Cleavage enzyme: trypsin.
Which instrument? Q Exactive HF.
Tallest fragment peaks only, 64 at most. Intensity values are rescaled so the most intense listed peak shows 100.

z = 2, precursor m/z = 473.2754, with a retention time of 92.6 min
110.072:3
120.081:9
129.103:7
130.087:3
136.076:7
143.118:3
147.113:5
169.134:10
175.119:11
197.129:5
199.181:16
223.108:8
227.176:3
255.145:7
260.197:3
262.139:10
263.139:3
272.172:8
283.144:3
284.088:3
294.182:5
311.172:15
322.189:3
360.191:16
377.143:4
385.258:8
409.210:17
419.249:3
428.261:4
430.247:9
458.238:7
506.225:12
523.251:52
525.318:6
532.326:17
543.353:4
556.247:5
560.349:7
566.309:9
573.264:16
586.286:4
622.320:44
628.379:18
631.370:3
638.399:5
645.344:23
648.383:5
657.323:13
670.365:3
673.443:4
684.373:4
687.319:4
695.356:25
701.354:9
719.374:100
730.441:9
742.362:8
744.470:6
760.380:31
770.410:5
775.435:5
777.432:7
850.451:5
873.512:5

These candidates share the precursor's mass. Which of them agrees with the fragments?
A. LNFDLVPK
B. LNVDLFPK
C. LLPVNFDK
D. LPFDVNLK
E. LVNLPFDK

C
The counts of b and y ions that match are 1 for A, 1 for B, 8 for C, 2 for D and 3 for E.

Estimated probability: 99%
Fragment assignments: {"imm F": 120.081, "y1-H2O": 129.103, "y1-NH3": 130.087, "y1": 147.113, "PV-CO internal": 169.134, "PV internal": 197.129, "a2": 199.181, "b2": 227.176, "y2": 262.139, "PVN internal": 311.172, "y6²⁺": 360.191, "NFD internal": 377.143, "y3": 409.210, "PVNF internal": 458.238, "y4-NH3": 506.225, "y4": 523.251, "PVNFD internal": 573.264, "y5": 622.320, "y6": 719.374}